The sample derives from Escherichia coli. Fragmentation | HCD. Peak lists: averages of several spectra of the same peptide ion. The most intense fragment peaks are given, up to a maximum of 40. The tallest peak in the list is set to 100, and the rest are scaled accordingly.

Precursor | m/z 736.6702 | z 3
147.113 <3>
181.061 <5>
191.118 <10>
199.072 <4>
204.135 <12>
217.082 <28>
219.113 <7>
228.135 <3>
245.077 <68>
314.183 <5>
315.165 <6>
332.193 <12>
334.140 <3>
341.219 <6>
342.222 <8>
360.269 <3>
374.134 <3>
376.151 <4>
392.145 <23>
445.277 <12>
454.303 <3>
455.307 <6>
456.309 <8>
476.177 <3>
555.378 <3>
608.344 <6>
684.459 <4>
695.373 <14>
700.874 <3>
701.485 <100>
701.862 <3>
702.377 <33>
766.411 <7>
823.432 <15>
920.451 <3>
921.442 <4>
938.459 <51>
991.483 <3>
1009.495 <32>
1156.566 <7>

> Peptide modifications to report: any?
Yes. Modification(s): carbamidomethylation on C1.

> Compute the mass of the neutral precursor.
Computed: 2206.989 Da. Method: (m/z − 1.00728) × 3.

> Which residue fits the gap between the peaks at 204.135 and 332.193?
The two peaks differ by 128.058; this matches glutamine (Q), residue mass 128.059.

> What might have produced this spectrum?
C[Carbamidomethyl]RFMGRDEFADGASYLQGK (firm, 99%)

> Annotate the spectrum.
147.11 is y1; 204.14 is y2; 314.18 is y3-H2O; 315.17 is y3-NH3; 332.19 is y3; 334.14 is int. FAD; 374.13 is int. DEF-H2O; 392.15 is int. DEF; 445.28 is y4; 608.34 is y5; 695.37 is y6; 766.41 is y7; 823.43 is y8; 920.45 is y9-H2O; 938.46 is y9; 991.48 is y10-H2O; 1009.50 is y10; 1156.57 is y11

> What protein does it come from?
Ketol-acid reductoisomerase (NADP(+)) (ilvC, P05793), residues 20 to 38.

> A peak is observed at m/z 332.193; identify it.
The m/z 332.193 peak is y3, meaning the last 3 residues (QGK), charge 1+.

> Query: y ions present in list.
y1, y2, y3, y4, y5, y6, y7, y8, y9, y10 and y11.